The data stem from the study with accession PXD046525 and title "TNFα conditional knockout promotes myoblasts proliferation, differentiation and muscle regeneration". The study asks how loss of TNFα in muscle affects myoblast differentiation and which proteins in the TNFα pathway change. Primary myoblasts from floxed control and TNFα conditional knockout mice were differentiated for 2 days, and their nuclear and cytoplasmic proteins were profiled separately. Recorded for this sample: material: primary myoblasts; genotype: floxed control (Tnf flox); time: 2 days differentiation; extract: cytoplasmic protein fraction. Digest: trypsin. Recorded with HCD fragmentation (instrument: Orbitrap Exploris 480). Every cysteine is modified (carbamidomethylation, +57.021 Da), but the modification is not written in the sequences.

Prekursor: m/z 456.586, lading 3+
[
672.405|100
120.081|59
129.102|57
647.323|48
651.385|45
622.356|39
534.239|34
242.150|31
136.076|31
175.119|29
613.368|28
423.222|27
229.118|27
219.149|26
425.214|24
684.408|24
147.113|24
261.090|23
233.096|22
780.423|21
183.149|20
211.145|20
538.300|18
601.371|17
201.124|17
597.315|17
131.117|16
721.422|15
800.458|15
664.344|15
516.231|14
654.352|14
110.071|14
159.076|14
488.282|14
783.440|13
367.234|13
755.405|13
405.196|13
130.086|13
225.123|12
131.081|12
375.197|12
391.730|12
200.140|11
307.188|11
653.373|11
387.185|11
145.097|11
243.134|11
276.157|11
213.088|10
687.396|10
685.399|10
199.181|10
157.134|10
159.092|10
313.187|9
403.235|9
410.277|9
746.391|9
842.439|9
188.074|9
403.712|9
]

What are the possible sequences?
- AKPLPDVLEEEK - confident

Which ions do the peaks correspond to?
[(129.102, "y1-H2O"), (647.323, "y5"), (622.356, "b6"), (534.239, "y4"), (147.113, "y1"), (721.422, "b7"), (516.231, "y4-H2O"), (405.196, "y3"), (130.086, "y1-NH3"), (200.140, "b2"), (387.185, "y3-H2O"), (276.157, "y2"), (410.277, "b4"), (746.391, "y6")]
Further peaks fit a co-eluting peptide: LQALLEAR, 2+, precursor 457.28. Ions: y1 175.119, b2 242.150, b3 313.187, y3 375.197, y4 488.282, y6 672.405, y7 800.458